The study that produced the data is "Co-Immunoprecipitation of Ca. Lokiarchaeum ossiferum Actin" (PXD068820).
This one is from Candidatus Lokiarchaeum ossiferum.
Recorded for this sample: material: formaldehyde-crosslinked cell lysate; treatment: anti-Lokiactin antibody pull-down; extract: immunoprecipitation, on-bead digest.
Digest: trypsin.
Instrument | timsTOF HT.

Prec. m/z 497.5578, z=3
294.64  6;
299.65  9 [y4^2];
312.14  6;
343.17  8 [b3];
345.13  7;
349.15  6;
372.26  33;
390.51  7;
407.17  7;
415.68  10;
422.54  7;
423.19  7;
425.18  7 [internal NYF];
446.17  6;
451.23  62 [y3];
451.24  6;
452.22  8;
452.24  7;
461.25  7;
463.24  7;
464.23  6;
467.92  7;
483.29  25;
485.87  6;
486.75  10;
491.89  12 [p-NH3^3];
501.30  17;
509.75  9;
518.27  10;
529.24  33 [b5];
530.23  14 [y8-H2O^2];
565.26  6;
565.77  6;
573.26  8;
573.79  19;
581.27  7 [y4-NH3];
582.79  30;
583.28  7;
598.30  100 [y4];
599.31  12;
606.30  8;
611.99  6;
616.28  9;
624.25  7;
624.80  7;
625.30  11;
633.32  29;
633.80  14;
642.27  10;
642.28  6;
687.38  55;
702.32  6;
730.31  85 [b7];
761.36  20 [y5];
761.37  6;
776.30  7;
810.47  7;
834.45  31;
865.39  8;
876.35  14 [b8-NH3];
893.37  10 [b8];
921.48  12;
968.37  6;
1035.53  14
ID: REGADSNYFFER - very strong, 99%
Mods: none | Mass error: -4.7 ppm | Share of listed intensity explained: 40% | Source protein: Glutamyl-tRNA(Gln) amidotransferase subunit E (gatE, A0ABY6HRA0) | Residues: 367-378 | Species: Candidatus Lokiarchaeum | Neutral mass: 1489.652 Da